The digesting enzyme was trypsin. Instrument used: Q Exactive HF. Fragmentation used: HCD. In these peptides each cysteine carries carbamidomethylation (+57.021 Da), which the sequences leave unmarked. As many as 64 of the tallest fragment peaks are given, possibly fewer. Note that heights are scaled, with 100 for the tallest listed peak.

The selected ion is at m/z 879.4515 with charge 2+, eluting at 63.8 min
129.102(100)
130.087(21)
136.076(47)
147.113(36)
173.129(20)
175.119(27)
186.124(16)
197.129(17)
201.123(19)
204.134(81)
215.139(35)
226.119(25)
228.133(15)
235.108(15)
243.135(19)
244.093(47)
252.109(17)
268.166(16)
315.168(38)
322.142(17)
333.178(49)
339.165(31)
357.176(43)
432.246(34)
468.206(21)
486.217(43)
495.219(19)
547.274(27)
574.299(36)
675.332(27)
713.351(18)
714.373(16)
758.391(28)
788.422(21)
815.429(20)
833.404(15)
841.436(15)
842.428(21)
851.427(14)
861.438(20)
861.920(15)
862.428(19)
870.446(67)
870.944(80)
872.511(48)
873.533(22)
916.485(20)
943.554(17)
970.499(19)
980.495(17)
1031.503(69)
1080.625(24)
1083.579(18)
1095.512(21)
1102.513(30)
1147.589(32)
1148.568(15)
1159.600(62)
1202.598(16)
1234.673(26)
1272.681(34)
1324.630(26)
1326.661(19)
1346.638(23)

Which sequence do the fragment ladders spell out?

Converting the precursor at m/z 879.4515 (2+) to neutral mass gives 1756.888 Da.

We read the y series from the C-terminus, starting from water plus a proton (19.018):
y1 147.113: +128.095 = K
y2 204.134: +57.021 = G
y3 333.178: +129.044 = E
y4 432.246: +99.068 = V
y5 547.274: +115.028 = D
y6 675.332: +128.058 = Q
y7 788.422: +113.090 = L/I
y8 916.485: +128.063 = Q
y9 1031.503: +115.018 = D
y10 1159.600: +128.097 = K
y11 1272.681: +113.081 = L/I
From: last y ion; to: whole peptide (MH+); difference: 485.21 = a gap (residues unknown)

b series from the N-terminal end, starting value H+ (1.007):
b2 243.135: +242.128 = maybe E + L/I, or K + N; order not shown
b3 357.176: +114.041 = N
b4 486.217: +129.041 = E
b? 842.428: +356.211 = a gap (residues unknown)
b? 970.499: +128.071 = Q
b? 1083.579: +113.080 = L/I
b? 1326.661: +243.082 = maybe D + Q, or E + N, or G + W; order not shown

That gives {242.128}NELKDQLQDVEGK; these steps do not settle the rest. L is written for L/I.

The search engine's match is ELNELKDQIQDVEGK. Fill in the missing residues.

242.128 = EL (calculated 242.127)
Total: 1756.884 Da calculated, 1756.888 Da from the precursor.

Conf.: 99%
Matched peaks: 129.10 (y1-H2O), 130.09 (y1-NH3), 147.11 (y1), 186.12 (y2-H2O), 204.13 (y2), 215.14 (a2), 228.13 (int LN), 243.14 (b2), 244.09 (int NE), 315.17 (y3-H2O), 333.18 (y3), 339.17 (b3-H2O), 357.18 (b3), 432.25 (y4), 468.21 (b4-H2O), 486.22 (b4), 547.27 (y5), 675.33 (y6), 758.39 (y13^2+), 788.42 (y7), 842.43 (b7), 870.45 (parent-H2O^2+), 870.94 (parent-NH3^2+), 916.49 (y8), 970.50 (b8), 1031.50 (y9), 1083.58 (b9), 1159.60 (y10), 1272.68 (y11), 1326.66 (b11)